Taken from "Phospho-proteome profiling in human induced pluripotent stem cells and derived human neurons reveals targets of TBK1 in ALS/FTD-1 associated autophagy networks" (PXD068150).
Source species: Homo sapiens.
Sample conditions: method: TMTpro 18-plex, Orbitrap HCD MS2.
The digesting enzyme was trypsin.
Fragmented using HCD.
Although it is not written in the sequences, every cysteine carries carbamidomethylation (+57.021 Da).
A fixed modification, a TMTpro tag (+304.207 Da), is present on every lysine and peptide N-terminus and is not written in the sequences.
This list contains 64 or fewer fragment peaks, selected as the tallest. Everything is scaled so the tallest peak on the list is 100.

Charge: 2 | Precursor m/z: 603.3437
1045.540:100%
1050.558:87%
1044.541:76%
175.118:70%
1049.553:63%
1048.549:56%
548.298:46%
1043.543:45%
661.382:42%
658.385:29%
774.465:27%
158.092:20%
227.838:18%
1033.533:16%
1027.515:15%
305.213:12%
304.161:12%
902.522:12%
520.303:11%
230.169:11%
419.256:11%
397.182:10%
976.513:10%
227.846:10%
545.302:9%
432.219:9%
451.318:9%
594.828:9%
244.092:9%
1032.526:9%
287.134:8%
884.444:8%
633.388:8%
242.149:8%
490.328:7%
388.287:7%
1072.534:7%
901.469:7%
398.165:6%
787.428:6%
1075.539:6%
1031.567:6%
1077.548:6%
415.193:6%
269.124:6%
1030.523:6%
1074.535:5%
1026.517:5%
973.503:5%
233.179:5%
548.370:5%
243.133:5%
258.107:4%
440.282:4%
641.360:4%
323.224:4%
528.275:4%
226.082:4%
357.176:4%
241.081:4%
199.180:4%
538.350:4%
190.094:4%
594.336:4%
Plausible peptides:
- NELLQER (99%)
Mods: only the fixed ones
Chemical formula: C45[13C]7H89N13[15N]2O17
Error: -0.7 ppm
Matched intensity: 35%
Backbone bonds with an ion: 6 of 6
Taxon: Homo sapiens
Observed mass: 1204.673 Da
What each peak is: y1 = 175.118, y2 = 304.161, y3 = 432.219, y4 = 545.302, y5 = 658.385, y6 = 787.428, b1 = 419.256, b2 = 548.298, b3 = 661.382, b4 = 774.465, b5 = 902.522, b6 = 1031.567, y1-NH3 = 158.092, y2-NH3 = 287.134, y3-NH3 = 415.193, y4-NH3 = 528.275, y5-NH3 = 641.360, a2 = 520.303, a3 = 633.388, parent-H2O^2 = 594.336, parent-NH3^2 = 594.828, tag ion = 305.213